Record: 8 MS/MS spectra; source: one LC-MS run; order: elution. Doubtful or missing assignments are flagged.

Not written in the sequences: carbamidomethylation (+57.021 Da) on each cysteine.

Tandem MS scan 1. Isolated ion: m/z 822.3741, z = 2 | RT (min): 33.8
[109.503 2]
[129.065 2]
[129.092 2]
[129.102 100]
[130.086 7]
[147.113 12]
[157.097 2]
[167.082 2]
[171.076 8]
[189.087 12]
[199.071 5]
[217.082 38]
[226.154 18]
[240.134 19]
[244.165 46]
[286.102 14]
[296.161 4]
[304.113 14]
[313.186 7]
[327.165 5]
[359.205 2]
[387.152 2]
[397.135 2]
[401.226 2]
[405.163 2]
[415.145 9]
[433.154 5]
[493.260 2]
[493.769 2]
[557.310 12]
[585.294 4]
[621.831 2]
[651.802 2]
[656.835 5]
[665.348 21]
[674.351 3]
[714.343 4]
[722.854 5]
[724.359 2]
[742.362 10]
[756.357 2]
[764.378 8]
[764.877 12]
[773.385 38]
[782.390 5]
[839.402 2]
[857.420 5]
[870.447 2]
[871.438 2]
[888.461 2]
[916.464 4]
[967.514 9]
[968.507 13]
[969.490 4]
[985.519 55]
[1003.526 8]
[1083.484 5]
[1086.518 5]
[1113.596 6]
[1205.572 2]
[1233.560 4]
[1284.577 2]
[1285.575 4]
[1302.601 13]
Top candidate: TDSEKPFRGSQS(+79.97)PK (0.95)
Molecular formula: C66H107N20O27P
Share of listed intensity explained: 72%
Annotation: 129.102 [y1-H2O] | 130.086 [y1-NH3] | 147.113 [y1] | 189.087 [a2] | 199.071 [b2-H2O] | 217.082 [b2] | 226.154 [y2-H2O] | 244.165 [y2] | 286.102 [b3-H2O] | 304.113 [b3] | 313.186 [y3-H3PO4] | 401.226 [internal PFR] | 405.163 [a4] | 415.145 [b4-H2O] | 433.154 [b4] | 493.260 [y9-H3PO4++] | 557.310 [y10-H3PO4++] | 585.294 [y6-H3PO4] | 621.831 [y11-H3PO4++] | 651.802 [b12-H3PO4++] | 665.348 [y12-H3PO4++] | 714.343 [y12++] | 722.854 [y13-H3PO4++] | 773.385 [prec-H3PO4++] | 888.461 [y8-H3PO4] | 985.519 [y9-H3PO4] | 1302.601 [b12-H3PO4]

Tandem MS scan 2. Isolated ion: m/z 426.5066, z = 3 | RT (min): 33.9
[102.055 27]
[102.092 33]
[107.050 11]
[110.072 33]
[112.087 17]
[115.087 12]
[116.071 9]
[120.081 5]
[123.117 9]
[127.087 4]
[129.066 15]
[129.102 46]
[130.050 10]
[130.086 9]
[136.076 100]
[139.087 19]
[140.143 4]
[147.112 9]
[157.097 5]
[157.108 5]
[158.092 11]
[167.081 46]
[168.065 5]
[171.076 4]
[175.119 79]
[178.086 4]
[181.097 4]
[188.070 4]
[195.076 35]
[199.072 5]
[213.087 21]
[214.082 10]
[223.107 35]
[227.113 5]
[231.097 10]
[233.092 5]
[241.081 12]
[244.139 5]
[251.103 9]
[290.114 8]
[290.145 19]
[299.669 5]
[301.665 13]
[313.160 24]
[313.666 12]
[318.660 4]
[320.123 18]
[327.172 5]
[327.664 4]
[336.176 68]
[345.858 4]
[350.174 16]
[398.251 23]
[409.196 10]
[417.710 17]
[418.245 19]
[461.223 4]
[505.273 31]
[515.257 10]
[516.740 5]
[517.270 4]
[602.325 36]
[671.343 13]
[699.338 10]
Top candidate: EESYS(+79.97)PSKDR (0.99)
Molecular formula: C49H77N14O24P
Share of listed intensity explained: 49%
Annotation: 102.055 [a1] | 112.087 [immonium R-NH3] | 136.076 [immonium Y] | 157.108 [y1-H2O] | 158.092 [y1-NH3] | 175.119 [y1] | 223.107 [internal SY-CO] | 231.097 [a2] | 233.092 [internal SY-H2O] | 241.081 [b2-H2O] | 251.103 [internal SY] | 290.145 [y2] | 301.665 [y5++] | 336.176 [y6-H3PO4++] | 417.710 [y7-H3PO4++] | 418.245 [y3] | 461.223 [y8-H3PO4++] | 505.273 [y4] | 602.325 [y5] | 671.343 [y6-H3PO4]

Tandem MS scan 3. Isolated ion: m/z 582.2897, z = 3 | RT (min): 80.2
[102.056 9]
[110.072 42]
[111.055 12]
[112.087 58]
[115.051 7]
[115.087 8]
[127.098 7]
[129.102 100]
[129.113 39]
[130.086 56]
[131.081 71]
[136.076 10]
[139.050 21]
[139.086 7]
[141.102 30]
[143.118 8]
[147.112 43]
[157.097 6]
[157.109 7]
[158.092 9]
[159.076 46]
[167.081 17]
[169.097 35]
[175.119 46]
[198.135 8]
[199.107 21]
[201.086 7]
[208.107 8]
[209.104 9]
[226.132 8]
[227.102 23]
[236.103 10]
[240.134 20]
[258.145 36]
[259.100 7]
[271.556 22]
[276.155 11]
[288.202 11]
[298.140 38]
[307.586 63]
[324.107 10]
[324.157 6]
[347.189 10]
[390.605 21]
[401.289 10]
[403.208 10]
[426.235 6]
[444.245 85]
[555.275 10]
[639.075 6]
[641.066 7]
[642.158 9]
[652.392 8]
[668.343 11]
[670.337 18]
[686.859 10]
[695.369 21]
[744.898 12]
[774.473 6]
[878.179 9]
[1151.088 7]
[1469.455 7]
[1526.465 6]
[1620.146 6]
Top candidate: SAVGARGS(+79.97)PETNHLIR (0.70) or SAVGARGSPET(+79.97)NHLIR (0.25)
Too few site-determining ions to place the modification firmly.
Annotation, taking the likeliest candidate: 102.056 [immonium E] | 110.072 [immonium H] | 112.087 [immonium R-NH3] | 129.113 [immonium R] | 131.081 [a2] | 157.109 [y1-H2O] | 158.092 [y1-NH3] | 159.076 [b2] | 175.119 [y1] | 240.134 [b3-H2O] | 258.145 [b3] | 288.202 [y2] | 401.289 [y3] | 555.275 [b12-H3PO4++] | 652.392 [y5] | 668.343 [b8-H3PO4] | 695.369 [y13-H3PO4++] | 744.898 [y14-H3PO4++]

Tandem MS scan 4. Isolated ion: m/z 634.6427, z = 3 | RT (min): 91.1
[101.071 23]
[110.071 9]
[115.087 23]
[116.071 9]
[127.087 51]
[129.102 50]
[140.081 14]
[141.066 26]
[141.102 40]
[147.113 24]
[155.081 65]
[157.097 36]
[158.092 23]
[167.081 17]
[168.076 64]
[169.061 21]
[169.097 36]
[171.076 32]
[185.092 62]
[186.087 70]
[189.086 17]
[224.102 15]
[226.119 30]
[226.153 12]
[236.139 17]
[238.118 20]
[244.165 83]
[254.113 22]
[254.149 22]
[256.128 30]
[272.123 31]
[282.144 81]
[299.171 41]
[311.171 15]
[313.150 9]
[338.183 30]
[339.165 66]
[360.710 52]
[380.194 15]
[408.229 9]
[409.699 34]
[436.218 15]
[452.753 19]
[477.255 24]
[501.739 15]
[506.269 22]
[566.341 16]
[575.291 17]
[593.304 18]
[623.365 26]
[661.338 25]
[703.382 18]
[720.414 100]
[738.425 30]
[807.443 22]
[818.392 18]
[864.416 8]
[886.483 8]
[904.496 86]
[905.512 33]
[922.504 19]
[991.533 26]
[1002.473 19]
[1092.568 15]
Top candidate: QGLGPASTTSPSPGPRS(+79.97)PK (0.99)
Molecular formula: C77H129N24O30P
Share of listed intensity explained: 82%
Annotation: 101.071 [a1] | 127.087 [internal GP-CO] | 129.102 [y1-H2O] | 141.102 [internal PA-CO] | 147.113 [y1] | 155.081 [internal GP] | 157.097 [y3-H3PO4++] | 158.092 [a2] | 167.081 [internal SP-H2O] | 168.076 [b2-H2O] | 169.061 [b2-NH3] | 169.097 [internal PA] | 171.076 [internal ST-H2O] | 185.092 [internal SP] | 186.087 [b2] | 189.086 [internal ST] | 226.119 [internal GPA] | 226.153 [y2-H2O] | 238.118 [internal PAS-H2O] | 244.165 [y2] | 254.113 [internal SPS-H2O] | 256.128 [internal PAS] | 272.123 [internal SPS] | 282.144 [b3-NH3] | 299.171 [b3] | 313.150 [internal GPAS] | 338.183 [b4-H2O] | 339.165 [b4-NH3] | 360.710 [y7-H3PO4++] | 409.699 [y7++] | 436.218 [b5-NH3] | 452.753 [y9-H3PO4++] | 501.739 [y9++] | 506.269 [b6-H2O] | 566.341 [y5-H3PO4] | 593.304 [b7-H2O] | 623.365 [y6-H3PO4] | 720.414 [y7-H3PO4] | 807.443 [y8-H3PO4] | 818.392 [y7] | 904.496 [y9-H3PO4] | 991.533 [y10-H3PO4] | 1002.473 [y9] | 1092.568 [y11-H3PO4]

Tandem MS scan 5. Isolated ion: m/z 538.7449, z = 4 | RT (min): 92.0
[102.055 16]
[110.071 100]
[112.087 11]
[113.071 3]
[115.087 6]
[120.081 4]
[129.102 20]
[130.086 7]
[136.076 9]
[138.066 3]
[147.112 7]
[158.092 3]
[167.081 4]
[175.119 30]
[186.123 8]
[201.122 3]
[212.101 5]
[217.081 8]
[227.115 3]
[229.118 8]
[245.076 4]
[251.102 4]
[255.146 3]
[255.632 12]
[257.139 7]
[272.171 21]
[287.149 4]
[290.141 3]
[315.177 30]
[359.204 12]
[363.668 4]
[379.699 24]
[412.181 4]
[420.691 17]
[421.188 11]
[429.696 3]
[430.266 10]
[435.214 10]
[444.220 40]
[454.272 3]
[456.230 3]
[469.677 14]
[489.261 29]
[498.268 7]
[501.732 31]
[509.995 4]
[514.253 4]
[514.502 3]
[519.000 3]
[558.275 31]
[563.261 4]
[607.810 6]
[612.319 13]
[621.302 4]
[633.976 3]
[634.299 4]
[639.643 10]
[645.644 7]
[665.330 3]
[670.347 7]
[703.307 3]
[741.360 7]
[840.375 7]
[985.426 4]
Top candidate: HFRS(+79.97)SENVLDEEGGRSPR (0.70) or HFRSS(+79.97)ENVLDEEGGRSPR (0.25)
Too few site-determining ions to place the modification firmly.
Annotation, taking the likeliest candidate: 102.055 [immonium E] | 110.071 [immonium H] | 112.087 [immonium R-NH3] | 120.081 [immonium F] | 158.092 [y1-NH3] | 175.119 [y1] | 201.122 [internal LD-CO] | 217.081 [internal SE] | 229.118 [internal LD] | 245.076 [internal DE] | 255.146 [y2-NH3] | 255.632 [b4-H3PO4++] | 257.139 [a2] | 272.171 [y2] | 315.177 [y6++] | 359.204 [y3] | 363.668 [b6-H3PO4++] | 379.699 [y7++] | 420.691 [b7-H3PO4++] | 435.214 [y8-H2O++] | 444.220 [y8++] | 469.677 [b7++] | 501.732 [y9++] | 514.253 [prec-H3PO4++++] | 514.502 [prec-H3PO4++++ 13C] | 558.275 [y10++] | 607.810 [y11++] | 612.319 [y6-NH3] | 741.360 [y7-NH3] | 840.375 [b7-H3PO4] | 985.426 [y9-NH3]

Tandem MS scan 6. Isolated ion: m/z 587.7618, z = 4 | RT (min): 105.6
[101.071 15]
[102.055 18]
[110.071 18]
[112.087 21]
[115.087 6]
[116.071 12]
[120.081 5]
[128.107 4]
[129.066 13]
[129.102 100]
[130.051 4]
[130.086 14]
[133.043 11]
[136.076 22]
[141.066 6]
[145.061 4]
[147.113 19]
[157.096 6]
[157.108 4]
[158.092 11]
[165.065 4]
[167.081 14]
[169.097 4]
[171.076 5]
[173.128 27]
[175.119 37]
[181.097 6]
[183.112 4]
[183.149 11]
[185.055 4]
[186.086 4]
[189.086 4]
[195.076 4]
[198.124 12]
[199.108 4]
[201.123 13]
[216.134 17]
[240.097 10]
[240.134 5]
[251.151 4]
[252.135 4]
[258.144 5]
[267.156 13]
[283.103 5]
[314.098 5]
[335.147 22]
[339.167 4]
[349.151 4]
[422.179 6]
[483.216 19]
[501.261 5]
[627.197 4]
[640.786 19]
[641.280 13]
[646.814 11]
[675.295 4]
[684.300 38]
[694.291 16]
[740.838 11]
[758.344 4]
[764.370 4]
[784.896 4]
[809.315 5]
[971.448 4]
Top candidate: LSKS(+79.97)DEQLSSLDRDSGQCSR (0.70) or LS(+79.97)KSDEQLSSLDRDSGQCSR (0.15)
Too few site-determining ions to place the modification firmly.
Annotation, taking the likeliest candidate: 101.071 [immonium Q] | 102.055 [immonium E] | 112.087 [immonium R-NH3] | 133.043 [immonium C(cam)] | 157.108 [y1-H2O] | 158.092 [y1-NH3] | 173.128 [a2] | 175.119 [y1] | 183.112 [b2-H2O] | 201.123 [b2] | 240.097 [b4-NH3++] | 422.179 [y3] | 483.216 [y8++] | 640.786 [y11++] | 675.295 [y12-H2O++] | 684.300 [y12++] | 694.291 [y6] | 740.838 [y13++] | 809.315 [y7]

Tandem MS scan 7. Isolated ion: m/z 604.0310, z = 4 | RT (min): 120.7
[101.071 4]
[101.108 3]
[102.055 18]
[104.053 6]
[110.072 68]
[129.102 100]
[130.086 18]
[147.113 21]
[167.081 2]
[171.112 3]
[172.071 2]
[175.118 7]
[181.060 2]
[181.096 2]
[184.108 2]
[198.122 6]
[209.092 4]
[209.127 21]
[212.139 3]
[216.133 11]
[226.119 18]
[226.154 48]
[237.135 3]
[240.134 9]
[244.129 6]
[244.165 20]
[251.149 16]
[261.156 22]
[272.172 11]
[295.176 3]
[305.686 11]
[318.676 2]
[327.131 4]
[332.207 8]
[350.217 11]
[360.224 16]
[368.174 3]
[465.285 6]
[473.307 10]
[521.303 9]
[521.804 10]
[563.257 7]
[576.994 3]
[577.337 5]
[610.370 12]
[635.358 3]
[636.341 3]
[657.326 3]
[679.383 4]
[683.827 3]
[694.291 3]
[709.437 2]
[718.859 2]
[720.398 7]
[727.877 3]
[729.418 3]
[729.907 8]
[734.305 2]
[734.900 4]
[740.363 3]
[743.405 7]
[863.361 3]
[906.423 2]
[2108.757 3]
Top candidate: KPS(+79.97)GLNGEAS(+79.97)KSQEMVHLVNK (0.50) or KPS(+79.97)GLNGEASKS(+79.97)QEMVHLVNK (0.45)
Too few site-determining ions to place the modification firmly.
Annotation, taking the likeliest candidate: 101.071 [immonium Q] | 101.108 [a1] | 102.055 [immonium E] | 104.053 [immonium M] | 110.072 [immonium H] | 129.102 [y1-H2O] | 130.086 [y1-NH3] | 147.113 [y1] | 171.112 [internal GL] | 172.071 [internal NG] | 198.122 [internal KS-H2O] | 209.127 [b2-NH3] | 216.133 [internal KS] | 226.154 [b2] | 237.135 [internal VH] | 244.129 [y2-NH3] | 251.149 [internal HL] | 261.156 [y2] | 295.176 [b3-H3PO4] | 305.686 [y5++] | 318.676 [b7-H3PO4++] | 350.217 [internal VHL] | 360.224 [y3] | 368.174 [internal MVH] | 465.285 [b5-H3PO4] | 473.307 [y4] | 563.257 [b5] | 610.370 [y5] | 636.341 [b7-H3PO4] | 709.437 [y6] | 740.363 [y12++] | 863.361 [b8]

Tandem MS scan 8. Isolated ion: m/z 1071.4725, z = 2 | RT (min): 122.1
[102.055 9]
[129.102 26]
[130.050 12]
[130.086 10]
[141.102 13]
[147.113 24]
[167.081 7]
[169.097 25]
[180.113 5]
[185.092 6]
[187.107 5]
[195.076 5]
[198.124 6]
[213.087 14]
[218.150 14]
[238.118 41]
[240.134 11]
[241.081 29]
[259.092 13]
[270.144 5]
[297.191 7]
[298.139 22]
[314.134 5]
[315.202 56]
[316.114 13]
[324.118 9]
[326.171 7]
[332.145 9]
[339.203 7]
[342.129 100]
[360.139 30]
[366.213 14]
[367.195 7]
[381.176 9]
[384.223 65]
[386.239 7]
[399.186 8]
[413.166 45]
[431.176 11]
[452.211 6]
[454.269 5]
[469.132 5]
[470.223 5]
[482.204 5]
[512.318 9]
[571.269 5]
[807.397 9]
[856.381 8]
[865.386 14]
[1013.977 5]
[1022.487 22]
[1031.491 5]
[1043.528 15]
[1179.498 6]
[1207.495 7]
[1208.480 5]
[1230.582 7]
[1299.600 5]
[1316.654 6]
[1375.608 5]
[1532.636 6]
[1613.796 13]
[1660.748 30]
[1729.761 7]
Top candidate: S(+79.97)ETAPAETATPAPVEKS(+79.97)PAK (0.85) or anything else (0.15)
Molecular formula: C85H142N22O38P2
Share of listed intensity explained: 42%
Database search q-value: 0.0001
Annotation: 102.055 [immonium E] | 129.102 [y1-H2O] | 130.086 [y1-NH3] | 147.113 [y1] | 218.150 [y2] | 240.134 [internal APA] | 270.144 [internal TAP] | 297.191 [y3-H2O] | 298.139 [internal PAE] | 315.202 [y3] | 326.171 [internal PVE] | 367.195 [internal TPAP] | 384.223 [y4-H3PO4] | 399.186 [internal ETAP] | 469.132 [b4] | 470.223 [internal PAETA] | 482.204 [y4] | 512.318 [y5-H3PO4] | 571.269 [internal PAETAT] | 865.386 [b17-H3PO4++] | 1022.487 [prec-H3PO4++] | 1179.498 [a12] | 1207.495 [b12] | 1532.636 [b15] | 1660.748 [b16] | 1729.761 [b17-H3PO4]

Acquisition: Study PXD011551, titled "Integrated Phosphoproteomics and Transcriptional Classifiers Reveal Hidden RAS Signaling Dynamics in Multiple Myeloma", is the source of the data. The sample comes from Homo sapiens. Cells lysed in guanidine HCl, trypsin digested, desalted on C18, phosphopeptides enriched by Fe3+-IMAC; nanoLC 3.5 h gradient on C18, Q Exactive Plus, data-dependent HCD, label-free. Conditions of this sample: health: multiple myeloma; strain: MM.1S; extract: phosphopeptide enrichment (Fe3+-IMAC). Proteins were proteolysed with trypsin. Mass spectrometer Q Exactive Plus, fragmentation HCD.